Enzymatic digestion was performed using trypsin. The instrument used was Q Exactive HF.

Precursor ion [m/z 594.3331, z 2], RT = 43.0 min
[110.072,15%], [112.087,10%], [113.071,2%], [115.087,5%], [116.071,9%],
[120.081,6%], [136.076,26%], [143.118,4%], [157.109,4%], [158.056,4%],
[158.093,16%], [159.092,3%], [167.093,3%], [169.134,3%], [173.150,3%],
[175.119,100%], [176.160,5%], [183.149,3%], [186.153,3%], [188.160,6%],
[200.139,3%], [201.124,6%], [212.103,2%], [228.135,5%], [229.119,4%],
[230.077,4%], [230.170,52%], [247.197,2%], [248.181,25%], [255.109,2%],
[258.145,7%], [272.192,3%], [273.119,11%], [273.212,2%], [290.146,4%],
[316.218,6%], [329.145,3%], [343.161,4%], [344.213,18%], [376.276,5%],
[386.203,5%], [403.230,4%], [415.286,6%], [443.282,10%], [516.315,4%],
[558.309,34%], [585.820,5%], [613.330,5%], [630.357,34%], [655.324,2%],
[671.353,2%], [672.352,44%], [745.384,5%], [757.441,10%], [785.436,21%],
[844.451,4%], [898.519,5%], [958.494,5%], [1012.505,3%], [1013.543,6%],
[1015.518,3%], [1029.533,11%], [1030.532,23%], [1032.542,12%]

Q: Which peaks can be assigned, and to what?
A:
mz,ion
112.087,imm. R-NH3
157.109,y1-H2O
158.093,y1-NH3
175.119,y1
200.139,internal NL-CO
201.124,internal LD-CO
228.135,internal NL
229.119,internal LD
230.077,internal DN
230.170,tag ion
273.119,y2-NH3
290.146,y2
316.218,a1
329.145,internal VDN
343.161,internal DNL
344.213,b1
386.203,y3-NH3
403.230,y3
415.286,a2
443.282,b2
516.315,y4
558.309,b3
585.820,prec-NH3²⁺
613.330,y5-NH3
630.357,y5
655.324,b4-NH3
672.352,b4
745.384,y6
757.441,a5
785.436,b5
844.451,y7
898.519,b6
1013.543,b7

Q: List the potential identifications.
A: [TMT6plex]-NVDNLLDR
Est. probability: 0.99

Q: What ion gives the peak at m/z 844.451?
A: The ion observed at m/z 844.451 is y7. It represents the last 7 residues (VDNLLDR), charge 1+.

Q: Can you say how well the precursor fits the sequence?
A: The m/z calculates to 594.3327, so the error is +0.6 ppm.

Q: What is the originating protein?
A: Photosystem I P700 chlorophyll a apoprotein A1 (psaA, Q31LJ0), residues 433 to 440.